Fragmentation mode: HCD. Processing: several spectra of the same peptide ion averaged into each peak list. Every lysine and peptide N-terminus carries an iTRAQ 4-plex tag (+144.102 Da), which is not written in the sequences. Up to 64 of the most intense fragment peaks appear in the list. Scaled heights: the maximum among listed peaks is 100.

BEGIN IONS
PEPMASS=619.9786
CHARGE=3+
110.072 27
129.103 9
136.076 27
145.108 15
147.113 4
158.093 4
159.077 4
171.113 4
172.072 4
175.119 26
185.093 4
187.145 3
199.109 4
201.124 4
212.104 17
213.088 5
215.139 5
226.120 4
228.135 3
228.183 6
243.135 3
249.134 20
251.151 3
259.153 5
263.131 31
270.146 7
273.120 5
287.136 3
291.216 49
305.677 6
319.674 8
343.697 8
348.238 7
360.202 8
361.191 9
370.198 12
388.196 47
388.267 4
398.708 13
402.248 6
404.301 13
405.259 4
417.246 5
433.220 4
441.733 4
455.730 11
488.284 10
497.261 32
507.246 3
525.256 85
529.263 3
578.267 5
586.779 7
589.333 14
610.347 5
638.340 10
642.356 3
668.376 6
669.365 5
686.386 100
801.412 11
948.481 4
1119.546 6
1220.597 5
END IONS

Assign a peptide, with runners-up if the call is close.
GGEHITGNFDPTALER
Estimated probability: 0.99

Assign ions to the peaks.
  110.072 imm. H
  145.108 whole tag
  158.093 y1-NH3
  159.077 int. TG
  171.113 int. PT-CO
  172.072 int. GN
  175.119 y1
  185.093 int. DP-CO
  187.145 int. IT-CO
  199.109 int. PT
  213.088 int. DP
  215.139 int. IT
  243.135 int. LE
  251.151 int. HI
  259.153 b2
  263.131 b4²⁺
  270.146 int. PTA
  273.120 int. TGN
  287.136 y2-NH3
  319.674 b5²⁺
  343.697 y6²⁺
  360.202 a3
  361.191 b6-H2O²⁺
  370.198 b6²⁺
  388.196 b3
  398.708 b7²⁺
  417.246 y3
  455.730 b8²⁺
  488.284 y4
  497.261 a4
  507.246 b4-H2O
  525.256 b4
  529.263 b9²⁺
  578.267 b10-NH3²⁺
  586.779 b10²⁺
  589.333 y5
  610.347 a5
  638.340 b5
  668.376 y6-H2O
  669.365 y6-NH3
  686.386 y6
  801.412 y7
  948.481 y8
  1119.546 y10
  1220.597 y11

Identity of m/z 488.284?
It is y4 at m/z 488.284: the last 4 residues (ALER), charge 1+.